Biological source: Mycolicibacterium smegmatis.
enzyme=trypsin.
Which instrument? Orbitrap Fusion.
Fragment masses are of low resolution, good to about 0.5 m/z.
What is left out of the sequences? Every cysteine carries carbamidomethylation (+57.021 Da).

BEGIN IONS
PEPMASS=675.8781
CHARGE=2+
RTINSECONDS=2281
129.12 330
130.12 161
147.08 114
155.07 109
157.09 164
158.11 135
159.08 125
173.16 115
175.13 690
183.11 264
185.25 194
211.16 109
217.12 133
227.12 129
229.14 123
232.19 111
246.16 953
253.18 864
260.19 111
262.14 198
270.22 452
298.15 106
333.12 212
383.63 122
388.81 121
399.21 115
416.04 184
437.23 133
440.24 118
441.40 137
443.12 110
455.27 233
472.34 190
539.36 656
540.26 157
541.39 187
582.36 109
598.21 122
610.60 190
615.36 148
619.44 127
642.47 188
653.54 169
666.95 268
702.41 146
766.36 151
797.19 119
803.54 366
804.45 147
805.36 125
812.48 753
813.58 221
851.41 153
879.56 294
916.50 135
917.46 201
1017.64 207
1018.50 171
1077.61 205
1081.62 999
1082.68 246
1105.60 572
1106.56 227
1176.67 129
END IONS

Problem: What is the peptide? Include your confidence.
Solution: LRPGDAVGLPEAR
P(correct): 0.99

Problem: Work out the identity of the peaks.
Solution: y1-H2O (157.09); y1 (175.13); y2-NH3 (229.14); y2 (246.16); b2-NH3 (253.18); b2 (270.22); y4-NH3 or y9-H2O 2+ (455.27); y4 (472.34); b5 (539.36); b5 iso1 (540.26); y11 2+ (541.39); a6 (582.36); y12 2+ (619.44); y6 (642.47); parent-H2O 2+ (666.95); b8 (766.36); y8 (812.48); y8 iso1 (813.58); b9 (879.56); a11 (1077.61); y11 (1081.62); y11 iso1 (1082.68); b11 (1105.60); b11 iso1 (1106.56); b12 (1176.67)

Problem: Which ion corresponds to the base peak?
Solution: Peak at m/z 1081.62, assigned y11: the last 11 residues (PGDAVGLPEAR), charge 1+.

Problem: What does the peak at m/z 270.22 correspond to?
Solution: mz=270.22; ion=b2; description=the first 2 residues (LR), charge 1+

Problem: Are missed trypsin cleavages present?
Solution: There are none.